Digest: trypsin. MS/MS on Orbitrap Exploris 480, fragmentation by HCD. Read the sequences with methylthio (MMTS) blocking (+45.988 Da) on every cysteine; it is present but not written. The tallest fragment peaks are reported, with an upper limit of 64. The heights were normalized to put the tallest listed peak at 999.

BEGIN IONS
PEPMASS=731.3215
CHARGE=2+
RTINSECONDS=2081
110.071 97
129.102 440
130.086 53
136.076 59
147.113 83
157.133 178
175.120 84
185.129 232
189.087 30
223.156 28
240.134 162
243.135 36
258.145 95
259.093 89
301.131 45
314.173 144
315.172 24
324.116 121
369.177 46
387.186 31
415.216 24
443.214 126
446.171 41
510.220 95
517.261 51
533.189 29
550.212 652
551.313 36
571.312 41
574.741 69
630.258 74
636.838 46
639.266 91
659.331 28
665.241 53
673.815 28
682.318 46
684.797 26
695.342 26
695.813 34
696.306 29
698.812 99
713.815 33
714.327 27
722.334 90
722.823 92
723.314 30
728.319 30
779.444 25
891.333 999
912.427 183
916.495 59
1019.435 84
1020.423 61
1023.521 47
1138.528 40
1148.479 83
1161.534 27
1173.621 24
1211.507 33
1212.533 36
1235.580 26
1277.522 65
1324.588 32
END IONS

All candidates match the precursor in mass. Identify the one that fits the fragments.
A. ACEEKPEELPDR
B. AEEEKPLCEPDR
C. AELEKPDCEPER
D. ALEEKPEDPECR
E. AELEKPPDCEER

Candidate D: ALEEKPEDPECR. Matched b and y ion counts: 2 for A, 3 for B, 11 for C, 19 for D and 11 for E.

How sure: secure, 99%
Fragment matches:
157.133 a2+
175.120 y1+
185.129 b2+
240.134 EK-H2O internal
243.135 LE internal
258.145 EK internal
259.093 EE internal
314.173 b3+
324.116 y2+
369.177 EEK-H2O internal
387.186 EEK internal
443.214 b4+
446.171 y7++
510.220 y8++
533.189 y4-NH3+
550.212 y4+
571.312 b5+
574.741 y9++
630.258 y10-H2O++
639.266 y10++
665.241 y5+
695.813 y11++
891.333 y7+
912.427 b8+
1019.435 y8+
1138.528 b10+
1148.479 y9+
1277.522 y10+